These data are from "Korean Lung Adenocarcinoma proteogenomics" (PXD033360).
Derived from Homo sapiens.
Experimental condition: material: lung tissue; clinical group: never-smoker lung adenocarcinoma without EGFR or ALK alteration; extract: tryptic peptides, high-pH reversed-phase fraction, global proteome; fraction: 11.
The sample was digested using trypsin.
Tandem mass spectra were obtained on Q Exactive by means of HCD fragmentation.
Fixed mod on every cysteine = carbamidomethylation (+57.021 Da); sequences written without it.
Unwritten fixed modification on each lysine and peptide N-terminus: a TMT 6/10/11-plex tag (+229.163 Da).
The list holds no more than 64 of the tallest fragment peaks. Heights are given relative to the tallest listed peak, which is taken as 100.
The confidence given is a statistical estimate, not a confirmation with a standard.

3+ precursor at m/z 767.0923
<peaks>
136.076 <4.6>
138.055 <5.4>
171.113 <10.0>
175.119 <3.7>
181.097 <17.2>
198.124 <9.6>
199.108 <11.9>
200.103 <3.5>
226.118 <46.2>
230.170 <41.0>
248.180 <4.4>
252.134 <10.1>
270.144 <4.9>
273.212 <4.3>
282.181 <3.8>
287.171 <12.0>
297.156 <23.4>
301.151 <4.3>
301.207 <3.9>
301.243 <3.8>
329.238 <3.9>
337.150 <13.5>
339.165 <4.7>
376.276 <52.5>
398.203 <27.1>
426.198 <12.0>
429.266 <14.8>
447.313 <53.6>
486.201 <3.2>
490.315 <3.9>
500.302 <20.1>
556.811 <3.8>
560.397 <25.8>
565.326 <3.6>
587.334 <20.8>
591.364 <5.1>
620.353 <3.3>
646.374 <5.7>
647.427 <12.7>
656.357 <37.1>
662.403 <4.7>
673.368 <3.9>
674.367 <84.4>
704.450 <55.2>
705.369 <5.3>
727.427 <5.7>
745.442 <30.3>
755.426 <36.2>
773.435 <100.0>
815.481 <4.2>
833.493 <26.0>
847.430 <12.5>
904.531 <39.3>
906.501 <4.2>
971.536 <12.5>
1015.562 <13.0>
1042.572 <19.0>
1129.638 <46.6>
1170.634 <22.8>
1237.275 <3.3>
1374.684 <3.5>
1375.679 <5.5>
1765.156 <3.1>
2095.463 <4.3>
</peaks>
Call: AQASSVPTAQPQAEGSLAK
Conf.: 99%
Not ruled out: none found
PTMs: only the fixed ones
Calculated monoisotopic mass: 2298.2585 Da
Share of listed intensity explained: 88%
Backbone bonds with an ion: 16 of 18
Labelled peaks:
b6: 773.435
b5: 674.367
y5: 704.450
y2: 447.313
y1: 376.276
y9: 1129.638
internal-QP: 226.118
intact tag: 230.170
y7: 904.531
b5-H2O: 656.357
b6-H2O: 755.426
a6: 745.442
internal-PTAQ: 398.203
y6: 833.493
y3: 560.397
internal-AQP: 297.156
b10: 1170.634
b4: 587.334
b3: 500.302
b9: 1042.572
internal-PT-H2O: 181.097
b2: 429.266
y8-NH3: 1015.562
y4: 647.427
b8: 971.536
internal-PQAE: 426.198
internal-PT: 199.108
internal-PTA-H2O: 252.134
internal-PT-CO: 171.113
internal-QP-CO: 198.124
a5: 646.374
internal-PTA: 270.144
a1: 273.212
internal-TAQ: 301.151
y6-H2O: 815.481
b1: 301.207
y9-NH3 2+: 556.811
y9 2+: 565.326
internal-QA: 200.103
y10-H2O 2+: 620.353